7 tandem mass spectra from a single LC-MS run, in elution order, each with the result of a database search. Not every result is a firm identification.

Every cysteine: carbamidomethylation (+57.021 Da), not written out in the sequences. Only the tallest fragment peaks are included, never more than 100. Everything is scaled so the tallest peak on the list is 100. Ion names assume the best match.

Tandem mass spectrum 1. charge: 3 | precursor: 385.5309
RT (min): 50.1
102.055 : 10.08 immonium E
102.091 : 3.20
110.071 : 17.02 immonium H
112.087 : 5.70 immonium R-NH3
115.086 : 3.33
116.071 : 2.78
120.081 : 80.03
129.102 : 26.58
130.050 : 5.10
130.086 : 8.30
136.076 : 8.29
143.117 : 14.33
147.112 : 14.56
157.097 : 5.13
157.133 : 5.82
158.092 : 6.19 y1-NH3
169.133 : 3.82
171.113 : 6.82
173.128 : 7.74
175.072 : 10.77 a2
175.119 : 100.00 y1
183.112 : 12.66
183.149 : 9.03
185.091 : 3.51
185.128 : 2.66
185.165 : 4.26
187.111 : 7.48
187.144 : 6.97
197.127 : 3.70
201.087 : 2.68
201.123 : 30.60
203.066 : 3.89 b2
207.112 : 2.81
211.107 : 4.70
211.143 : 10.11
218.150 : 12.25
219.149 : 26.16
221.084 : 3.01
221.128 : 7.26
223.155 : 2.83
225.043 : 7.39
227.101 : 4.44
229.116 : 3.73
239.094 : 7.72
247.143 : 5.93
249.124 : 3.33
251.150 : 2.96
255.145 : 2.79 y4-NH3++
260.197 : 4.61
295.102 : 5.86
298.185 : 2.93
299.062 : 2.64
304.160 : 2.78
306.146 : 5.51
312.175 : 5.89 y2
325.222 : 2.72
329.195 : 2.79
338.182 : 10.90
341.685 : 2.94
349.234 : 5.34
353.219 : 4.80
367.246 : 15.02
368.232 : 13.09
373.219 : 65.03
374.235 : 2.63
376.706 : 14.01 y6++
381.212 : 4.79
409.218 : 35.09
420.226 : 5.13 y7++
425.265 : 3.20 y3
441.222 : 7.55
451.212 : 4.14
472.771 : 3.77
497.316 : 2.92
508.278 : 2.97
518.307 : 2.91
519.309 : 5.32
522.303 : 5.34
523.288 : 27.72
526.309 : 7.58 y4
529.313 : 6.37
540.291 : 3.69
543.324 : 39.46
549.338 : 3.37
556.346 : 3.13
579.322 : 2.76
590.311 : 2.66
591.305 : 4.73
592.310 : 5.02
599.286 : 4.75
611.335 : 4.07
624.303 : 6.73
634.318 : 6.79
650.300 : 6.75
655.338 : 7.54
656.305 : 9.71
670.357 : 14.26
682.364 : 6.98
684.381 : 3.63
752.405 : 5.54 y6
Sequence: DSLSPETLHR
Estimated confidence: medium, 80%
Observed mass: 1153.571 Da
Probably co-isolated: FKAETGIAYR/3 at m/z 385.88, with 338.182 [y2], 409.218 [y3], 522.303 [y4], 579.322 [y5], 634.318 [b6]

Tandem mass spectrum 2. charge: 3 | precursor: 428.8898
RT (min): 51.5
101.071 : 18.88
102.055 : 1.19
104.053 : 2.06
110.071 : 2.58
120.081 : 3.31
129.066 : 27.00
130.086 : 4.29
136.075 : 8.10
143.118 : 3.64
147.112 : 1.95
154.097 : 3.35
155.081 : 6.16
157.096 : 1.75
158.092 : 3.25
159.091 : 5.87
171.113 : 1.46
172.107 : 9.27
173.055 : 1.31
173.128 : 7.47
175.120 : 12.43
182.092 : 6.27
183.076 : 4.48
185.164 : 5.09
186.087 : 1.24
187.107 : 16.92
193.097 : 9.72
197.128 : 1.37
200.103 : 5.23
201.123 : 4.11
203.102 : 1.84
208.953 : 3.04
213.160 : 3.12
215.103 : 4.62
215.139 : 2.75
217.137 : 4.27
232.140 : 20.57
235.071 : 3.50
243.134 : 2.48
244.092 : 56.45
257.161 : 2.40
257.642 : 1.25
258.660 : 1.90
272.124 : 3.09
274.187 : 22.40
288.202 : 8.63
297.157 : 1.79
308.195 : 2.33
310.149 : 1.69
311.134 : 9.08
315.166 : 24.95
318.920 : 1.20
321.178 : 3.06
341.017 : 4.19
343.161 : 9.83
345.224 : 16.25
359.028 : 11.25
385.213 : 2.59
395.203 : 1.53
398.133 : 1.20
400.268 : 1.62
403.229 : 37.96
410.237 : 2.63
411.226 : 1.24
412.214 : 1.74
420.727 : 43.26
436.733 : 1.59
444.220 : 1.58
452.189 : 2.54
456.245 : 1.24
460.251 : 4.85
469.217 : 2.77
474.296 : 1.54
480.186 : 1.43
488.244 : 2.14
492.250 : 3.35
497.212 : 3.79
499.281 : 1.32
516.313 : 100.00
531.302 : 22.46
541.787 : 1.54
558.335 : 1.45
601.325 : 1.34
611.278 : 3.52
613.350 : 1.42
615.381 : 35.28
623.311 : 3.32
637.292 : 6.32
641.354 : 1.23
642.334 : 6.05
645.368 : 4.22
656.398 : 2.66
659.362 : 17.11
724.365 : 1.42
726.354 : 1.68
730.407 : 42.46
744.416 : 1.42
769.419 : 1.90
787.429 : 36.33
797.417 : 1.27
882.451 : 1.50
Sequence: unassigned
Observed mass: 1283.648 Da

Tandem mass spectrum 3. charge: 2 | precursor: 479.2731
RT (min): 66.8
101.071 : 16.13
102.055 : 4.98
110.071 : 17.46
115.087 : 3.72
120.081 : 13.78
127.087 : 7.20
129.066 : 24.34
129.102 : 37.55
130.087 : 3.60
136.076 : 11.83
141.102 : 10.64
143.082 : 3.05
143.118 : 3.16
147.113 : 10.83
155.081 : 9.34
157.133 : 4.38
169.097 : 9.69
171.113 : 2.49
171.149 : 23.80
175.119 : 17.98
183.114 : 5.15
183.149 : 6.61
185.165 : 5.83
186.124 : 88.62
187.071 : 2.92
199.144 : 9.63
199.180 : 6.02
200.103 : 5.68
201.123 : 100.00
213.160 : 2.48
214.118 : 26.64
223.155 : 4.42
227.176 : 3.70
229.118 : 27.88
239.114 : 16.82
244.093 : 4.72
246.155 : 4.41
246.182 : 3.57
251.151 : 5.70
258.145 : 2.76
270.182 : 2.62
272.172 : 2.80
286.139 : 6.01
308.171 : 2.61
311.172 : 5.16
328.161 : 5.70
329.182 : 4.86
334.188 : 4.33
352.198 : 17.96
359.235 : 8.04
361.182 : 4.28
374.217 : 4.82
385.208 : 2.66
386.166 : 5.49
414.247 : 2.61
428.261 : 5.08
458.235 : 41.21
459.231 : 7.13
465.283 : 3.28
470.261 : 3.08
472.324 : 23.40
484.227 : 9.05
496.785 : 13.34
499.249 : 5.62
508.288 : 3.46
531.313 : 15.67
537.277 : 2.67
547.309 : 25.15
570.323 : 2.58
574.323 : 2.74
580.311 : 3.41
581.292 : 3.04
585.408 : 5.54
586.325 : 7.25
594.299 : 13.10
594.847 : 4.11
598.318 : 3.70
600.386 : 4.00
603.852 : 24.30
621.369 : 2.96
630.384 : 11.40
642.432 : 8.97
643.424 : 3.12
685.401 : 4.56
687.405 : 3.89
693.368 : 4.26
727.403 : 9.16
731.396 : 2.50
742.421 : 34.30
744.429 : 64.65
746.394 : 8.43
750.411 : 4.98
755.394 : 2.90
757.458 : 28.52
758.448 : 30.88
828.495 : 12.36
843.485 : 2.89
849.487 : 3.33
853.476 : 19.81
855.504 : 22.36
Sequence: no reliable match
Observed mass: 956.532 Da
Seems to contain ions of: DLLTHLGVKPGER/3 at m/z 478.94, with 175.119 [y1], 229.118 [b2], 361.182 [y3], 458.235 [y4], 580.311 [b5], 685.401 [y6], 742.421 [y7], 750.411 [b7], 849.487 [b8], 855.504 [y8]

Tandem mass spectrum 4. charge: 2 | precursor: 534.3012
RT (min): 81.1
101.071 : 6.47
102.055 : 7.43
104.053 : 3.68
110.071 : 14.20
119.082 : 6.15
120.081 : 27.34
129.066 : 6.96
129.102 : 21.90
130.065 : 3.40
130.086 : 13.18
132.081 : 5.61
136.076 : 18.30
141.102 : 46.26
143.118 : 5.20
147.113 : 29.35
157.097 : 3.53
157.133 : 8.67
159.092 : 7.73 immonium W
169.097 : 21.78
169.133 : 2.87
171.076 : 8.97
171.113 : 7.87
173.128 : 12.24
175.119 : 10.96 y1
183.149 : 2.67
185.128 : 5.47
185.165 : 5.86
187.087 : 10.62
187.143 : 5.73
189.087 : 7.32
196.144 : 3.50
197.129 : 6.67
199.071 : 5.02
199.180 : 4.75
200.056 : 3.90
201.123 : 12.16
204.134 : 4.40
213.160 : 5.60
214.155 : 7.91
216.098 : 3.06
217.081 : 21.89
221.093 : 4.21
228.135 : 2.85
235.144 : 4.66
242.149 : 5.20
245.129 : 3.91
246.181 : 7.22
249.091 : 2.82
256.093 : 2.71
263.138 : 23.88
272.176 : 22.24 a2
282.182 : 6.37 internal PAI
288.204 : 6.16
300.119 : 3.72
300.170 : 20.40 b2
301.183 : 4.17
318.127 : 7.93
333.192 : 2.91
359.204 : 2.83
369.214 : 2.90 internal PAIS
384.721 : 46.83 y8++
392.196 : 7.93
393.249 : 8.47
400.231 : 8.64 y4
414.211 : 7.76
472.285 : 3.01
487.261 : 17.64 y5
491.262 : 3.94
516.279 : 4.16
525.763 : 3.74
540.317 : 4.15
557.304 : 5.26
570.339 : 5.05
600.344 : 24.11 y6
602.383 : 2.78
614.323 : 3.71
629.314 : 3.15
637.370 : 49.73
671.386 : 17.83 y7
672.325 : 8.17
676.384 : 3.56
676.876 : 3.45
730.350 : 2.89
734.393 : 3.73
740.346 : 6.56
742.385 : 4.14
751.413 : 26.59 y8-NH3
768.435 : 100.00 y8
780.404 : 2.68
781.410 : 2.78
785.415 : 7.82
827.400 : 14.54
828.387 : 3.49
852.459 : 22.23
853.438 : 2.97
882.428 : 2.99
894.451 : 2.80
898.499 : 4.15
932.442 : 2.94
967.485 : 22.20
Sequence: LWPAISPGAR
Estimated confidence: fairly high, 90%
Explained intensity: 30%; Observed mass: 1066.588 Da
Probably co-isolated: TDTNPFFVK/2 at m/z 534.77, with 147.113 [y1], 217.081 [b2], 246.181 [y2], 318.127 [b3], 393.249 [y3], 540.317 [y4], 637.370 [y5], 852.459 [y7], 967.485 [y8]

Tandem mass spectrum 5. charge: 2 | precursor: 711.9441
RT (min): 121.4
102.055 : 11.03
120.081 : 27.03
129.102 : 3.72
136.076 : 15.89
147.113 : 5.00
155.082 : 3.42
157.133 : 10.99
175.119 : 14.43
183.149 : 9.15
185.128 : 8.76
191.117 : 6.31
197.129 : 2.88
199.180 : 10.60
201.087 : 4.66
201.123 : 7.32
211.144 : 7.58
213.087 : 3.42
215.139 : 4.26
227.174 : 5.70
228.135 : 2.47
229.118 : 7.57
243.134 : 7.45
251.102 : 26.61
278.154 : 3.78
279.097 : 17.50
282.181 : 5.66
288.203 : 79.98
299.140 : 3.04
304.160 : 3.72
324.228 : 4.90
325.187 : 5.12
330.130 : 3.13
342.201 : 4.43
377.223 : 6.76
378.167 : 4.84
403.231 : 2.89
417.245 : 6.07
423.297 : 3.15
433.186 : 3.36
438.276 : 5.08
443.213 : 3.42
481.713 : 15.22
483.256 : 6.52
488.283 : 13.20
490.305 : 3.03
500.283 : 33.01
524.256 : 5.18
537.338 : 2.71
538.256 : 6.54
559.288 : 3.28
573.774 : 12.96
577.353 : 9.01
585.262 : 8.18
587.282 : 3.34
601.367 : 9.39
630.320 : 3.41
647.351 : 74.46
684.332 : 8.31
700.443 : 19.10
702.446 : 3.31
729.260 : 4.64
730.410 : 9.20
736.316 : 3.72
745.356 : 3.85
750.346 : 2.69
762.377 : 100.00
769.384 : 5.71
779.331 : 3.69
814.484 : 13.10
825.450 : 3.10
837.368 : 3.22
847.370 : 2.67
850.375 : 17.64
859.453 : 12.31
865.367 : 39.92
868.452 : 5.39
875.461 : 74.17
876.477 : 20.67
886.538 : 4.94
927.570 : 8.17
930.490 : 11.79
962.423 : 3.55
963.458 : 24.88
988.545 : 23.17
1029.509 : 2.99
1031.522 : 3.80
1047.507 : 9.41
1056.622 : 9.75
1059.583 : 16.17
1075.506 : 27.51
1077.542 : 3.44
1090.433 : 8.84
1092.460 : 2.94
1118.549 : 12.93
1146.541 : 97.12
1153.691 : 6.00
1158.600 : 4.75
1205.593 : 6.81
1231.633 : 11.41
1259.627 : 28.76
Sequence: unidentified
Observed mass: 1421.874 Da
Seems to contain ions of: DYVSRDEPLAILDFPDIR/3 at m/z 712.03, with 175.119 [y1], 279.097 [b2], 288.203 [y2], 378.167 [b3], 403.231 [y3], 500.283 [y4], 647.351 [y5], 762.377 [y6], 865.367 [b7], 875.461 [y7], 962.423 [b8], 988.545 [y8], 1059.583 [y9], 1075.506 [b9], 1146.541 [b10], 1259.627 [b11]

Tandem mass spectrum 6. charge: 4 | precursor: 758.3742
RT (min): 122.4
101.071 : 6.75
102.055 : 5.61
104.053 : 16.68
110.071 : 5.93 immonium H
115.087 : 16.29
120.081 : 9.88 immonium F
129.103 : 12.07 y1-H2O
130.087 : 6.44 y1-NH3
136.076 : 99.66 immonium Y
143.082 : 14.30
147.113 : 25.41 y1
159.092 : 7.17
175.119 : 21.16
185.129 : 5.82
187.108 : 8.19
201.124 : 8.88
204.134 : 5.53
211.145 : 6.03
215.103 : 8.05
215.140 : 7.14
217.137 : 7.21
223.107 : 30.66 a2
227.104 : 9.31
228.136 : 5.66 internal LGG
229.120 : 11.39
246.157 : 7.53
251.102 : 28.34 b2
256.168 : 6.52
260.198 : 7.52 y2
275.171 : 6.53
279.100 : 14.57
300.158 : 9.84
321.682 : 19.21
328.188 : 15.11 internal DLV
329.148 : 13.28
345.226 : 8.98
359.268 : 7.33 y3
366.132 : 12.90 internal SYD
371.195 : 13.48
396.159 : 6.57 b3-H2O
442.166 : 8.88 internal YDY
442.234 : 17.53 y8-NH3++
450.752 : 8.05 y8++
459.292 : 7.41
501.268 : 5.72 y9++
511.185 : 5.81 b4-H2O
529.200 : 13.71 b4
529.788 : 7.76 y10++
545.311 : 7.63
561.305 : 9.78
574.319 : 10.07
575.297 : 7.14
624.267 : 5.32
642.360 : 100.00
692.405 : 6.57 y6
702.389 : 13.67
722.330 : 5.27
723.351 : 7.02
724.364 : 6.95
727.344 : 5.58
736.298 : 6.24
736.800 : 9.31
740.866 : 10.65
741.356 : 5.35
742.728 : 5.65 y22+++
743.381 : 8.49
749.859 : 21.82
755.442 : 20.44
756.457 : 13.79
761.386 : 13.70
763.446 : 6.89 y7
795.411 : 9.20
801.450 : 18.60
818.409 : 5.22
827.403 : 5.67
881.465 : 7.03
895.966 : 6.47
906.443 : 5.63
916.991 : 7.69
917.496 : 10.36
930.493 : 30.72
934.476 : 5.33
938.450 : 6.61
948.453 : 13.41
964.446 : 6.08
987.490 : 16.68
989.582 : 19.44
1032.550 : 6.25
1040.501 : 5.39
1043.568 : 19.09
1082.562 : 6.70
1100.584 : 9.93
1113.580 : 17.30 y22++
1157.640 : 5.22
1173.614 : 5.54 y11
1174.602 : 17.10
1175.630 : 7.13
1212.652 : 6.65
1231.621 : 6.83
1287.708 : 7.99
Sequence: YSYDYLGGGPDTLKDLVDGTHAFADVLK
Estimated confidence: fairly high, 90%
Explained intensity: 31%; Observed mass: 3029.468 Da

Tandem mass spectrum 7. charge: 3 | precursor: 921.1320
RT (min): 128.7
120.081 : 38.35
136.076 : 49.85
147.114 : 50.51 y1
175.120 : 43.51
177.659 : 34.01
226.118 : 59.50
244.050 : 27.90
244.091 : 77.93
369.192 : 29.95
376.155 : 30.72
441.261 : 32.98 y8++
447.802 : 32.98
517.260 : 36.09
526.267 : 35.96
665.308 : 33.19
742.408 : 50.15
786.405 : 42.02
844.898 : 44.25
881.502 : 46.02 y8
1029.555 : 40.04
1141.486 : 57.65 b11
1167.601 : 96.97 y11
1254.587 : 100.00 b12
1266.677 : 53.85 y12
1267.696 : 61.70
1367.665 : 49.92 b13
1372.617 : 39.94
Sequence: CTPHVGMGMVALIQVGDNPANLEPIK
Estimated confidence: fairly high, 90%
Explained intensity: 38%; Observed mass: 2760.374 Da

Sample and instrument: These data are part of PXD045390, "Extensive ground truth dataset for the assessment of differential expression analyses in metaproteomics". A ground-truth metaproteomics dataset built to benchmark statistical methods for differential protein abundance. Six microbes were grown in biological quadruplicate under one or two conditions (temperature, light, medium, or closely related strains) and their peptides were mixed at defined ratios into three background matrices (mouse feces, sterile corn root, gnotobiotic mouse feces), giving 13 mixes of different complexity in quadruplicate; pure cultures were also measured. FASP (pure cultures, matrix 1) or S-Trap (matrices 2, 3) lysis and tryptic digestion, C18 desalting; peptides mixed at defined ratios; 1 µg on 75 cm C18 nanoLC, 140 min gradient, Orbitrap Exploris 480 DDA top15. Peptides were generated by digestion with trypsin. Acquired on Orbitrap Exploris 480 with HCD.